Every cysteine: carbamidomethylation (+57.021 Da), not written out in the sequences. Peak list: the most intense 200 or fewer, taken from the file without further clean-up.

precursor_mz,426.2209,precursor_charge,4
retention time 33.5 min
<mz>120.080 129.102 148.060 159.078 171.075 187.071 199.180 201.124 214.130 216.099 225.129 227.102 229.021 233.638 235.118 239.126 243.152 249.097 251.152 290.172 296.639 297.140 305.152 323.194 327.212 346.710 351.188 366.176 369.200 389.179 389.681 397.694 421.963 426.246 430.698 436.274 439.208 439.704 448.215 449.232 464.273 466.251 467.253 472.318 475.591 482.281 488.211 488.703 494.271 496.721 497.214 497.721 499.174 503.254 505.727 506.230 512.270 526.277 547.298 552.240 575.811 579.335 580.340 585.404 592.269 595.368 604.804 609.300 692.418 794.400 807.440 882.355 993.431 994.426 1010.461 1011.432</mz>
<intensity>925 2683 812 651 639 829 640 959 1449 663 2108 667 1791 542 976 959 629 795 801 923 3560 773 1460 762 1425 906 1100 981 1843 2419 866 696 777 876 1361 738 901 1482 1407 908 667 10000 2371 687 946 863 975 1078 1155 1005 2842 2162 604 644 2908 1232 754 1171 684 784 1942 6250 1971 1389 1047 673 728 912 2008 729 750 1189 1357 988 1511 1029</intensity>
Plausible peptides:
#1 KDLHDANTDLIGRHP (prob. 99%)
Modifications: none | Calculated mass: 1700.8594 Da | Bond coverage: 8 of 14 | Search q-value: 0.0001 | Protein: Monocarboxylate transporter 1 (SLC16A1, P53985) | Position in protein: 224-238 | Precursor neutral mass: 1700.854 Da | Order not shown by the fragments: K1-L3, A6-N7, G12-P15
Ions assigned:
m/z 466.251: y4+
m/z 579.335: y5+
m/z 290.172: y5++
m/z 692.418: y6+
m/z 346.710: y6++
m/z 807.440: y7+
m/z 547.298: y10++
m/z 604.804: y11++
m/z 449.232: y12+++
m/z 494.271: b4+
m/z 609.300: b5+
m/z 305.152: b5++
m/z 397.694: b7++
m/z 448.215: b8++
m/z 1010.461: b9+
m/z 505.727: b9++
m/z 235.118: y2-H2O+
m/z 503.254: y9-NH3++
m/z 227.102: b2-NH3+
m/z 239.126: b4-NH3++
m/z 592.269: b5-NH3+
m/z 296.639: b5-NH3++
m/z 389.179: b7-NH3++
m/z 439.208: b8-H2O++
m/z 439.704: b8-NH3++
m/z 993.431: b9-NH3+
m/z 496.721: b9-H2O++
m/z 497.214: b9-NH3++
m/z 421.963: precursor-NH3++++
m/z 159.078: int(DA-CO)
m/z 187.071: int(DA)
m/z 214.130: int(GR)
m/z 216.099: int(NT)
m/z 251.152: int(LH)
m/z 327.212: int(IGR)
m/z 351.188: int(GRH)
m/z 366.176: int(DLH)
m/z 464.273: int(IGRH)
m/z 297.140: b5-NH3++ M+1
m/z 389.681: b7-NH3++ M+1
m/z 467.253: y4+ M+1
m/z 506.230: b9++ M+1
m/z 580.340: y5+ M+1
m/z 994.426: b9-NH3+ M+1

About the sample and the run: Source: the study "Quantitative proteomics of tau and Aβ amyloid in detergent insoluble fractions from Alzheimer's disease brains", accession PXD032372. The analysed material came from Homo sapiens. Sample conditions: material: frontal cortex; clinical group: Alzheimer's disease. enzyme=Lys-N. Instrument: Orbitrap Eclipse; fragmentation: HCD.